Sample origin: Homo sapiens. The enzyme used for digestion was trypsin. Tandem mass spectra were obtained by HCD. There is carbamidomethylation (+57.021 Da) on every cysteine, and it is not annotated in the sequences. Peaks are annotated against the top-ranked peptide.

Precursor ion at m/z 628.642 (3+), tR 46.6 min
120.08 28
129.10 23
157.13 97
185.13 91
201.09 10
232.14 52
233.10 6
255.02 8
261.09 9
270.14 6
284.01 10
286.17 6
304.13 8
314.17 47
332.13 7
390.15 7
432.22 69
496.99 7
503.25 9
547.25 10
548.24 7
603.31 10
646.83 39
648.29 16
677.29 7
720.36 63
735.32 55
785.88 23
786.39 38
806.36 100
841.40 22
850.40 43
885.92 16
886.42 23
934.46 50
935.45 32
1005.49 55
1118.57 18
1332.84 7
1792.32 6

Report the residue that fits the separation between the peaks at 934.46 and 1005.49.
A residue mass of 71.04, that of alanine (A), matches the observed gap of 71.03.

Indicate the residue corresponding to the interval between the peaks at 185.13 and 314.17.
The match is glutamate (E): gap 129.04, residue mass 129.04.

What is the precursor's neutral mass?
The value is 1882.904 Da, the product of (m/z − 1.00728) and 3.

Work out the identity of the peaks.
y2 232.14 | y4 432.22 | y5 547.25 | y6 648.29 | y7 735.32 | y8 806.36 | y9 934.46 | y10 1005.49 | y10(2+) 503.25 | y11 1118.57 | y12(2+) 603.31 | y13(2+) 646.83 | y14(2+) 720.36 | y15(2+) 785.88 | y16(2+) 850.40 | y17(2+) 885.92 | b2 185.13 | b3 314.17 | y16-H2O(2+) 841.40 | a2 157.13 | a3 286.17 | internal AE 201.09 | internal EM-CO 233.10 | internal EM 261.09 | internal AEM 332.13 | immonium F 120.08 | y15(2+) isotope 786.39 | y17(2+) isotope 886.42

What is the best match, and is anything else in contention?
LAEMFSSLAKASTDAEGR (confident, 99%)

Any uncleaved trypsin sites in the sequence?
No cut occurred after K10, so the count is 1.